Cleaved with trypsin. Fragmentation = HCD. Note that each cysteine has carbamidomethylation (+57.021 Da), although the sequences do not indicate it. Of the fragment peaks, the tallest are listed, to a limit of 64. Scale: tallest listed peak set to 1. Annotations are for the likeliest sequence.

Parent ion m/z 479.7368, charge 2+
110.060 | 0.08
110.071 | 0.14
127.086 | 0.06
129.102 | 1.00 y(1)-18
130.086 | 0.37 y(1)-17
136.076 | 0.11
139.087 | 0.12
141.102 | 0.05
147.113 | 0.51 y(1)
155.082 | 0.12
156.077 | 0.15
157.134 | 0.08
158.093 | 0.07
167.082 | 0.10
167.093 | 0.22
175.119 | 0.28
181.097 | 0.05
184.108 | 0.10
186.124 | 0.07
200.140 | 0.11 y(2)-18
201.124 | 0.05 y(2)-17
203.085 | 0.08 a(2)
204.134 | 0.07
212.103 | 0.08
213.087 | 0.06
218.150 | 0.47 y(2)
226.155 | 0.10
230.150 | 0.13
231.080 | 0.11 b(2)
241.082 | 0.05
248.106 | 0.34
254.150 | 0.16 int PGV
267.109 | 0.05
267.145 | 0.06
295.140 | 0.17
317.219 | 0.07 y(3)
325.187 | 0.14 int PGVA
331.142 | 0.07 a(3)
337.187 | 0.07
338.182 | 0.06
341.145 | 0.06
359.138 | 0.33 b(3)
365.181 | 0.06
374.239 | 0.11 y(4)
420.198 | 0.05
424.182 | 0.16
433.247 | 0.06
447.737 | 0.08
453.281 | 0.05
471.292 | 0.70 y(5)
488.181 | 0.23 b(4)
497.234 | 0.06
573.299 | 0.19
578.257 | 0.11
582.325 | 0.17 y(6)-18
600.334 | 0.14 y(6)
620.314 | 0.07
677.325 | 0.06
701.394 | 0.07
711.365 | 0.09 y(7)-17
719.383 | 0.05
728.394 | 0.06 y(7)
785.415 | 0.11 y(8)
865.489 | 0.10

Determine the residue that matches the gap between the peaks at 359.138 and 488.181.
The difference is 129.043, which corresponds to glutamate (E), residue mass 129.043.

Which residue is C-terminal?
That is lysine (K).

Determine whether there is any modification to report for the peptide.
Yes, the peptide carries acetylation on the N-terminus.

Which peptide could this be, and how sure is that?
1. [Acetyl]-MGQEPGVAK: 0.99

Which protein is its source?
Claudin-11 (CLDN11, O75508), residues 108 to 116.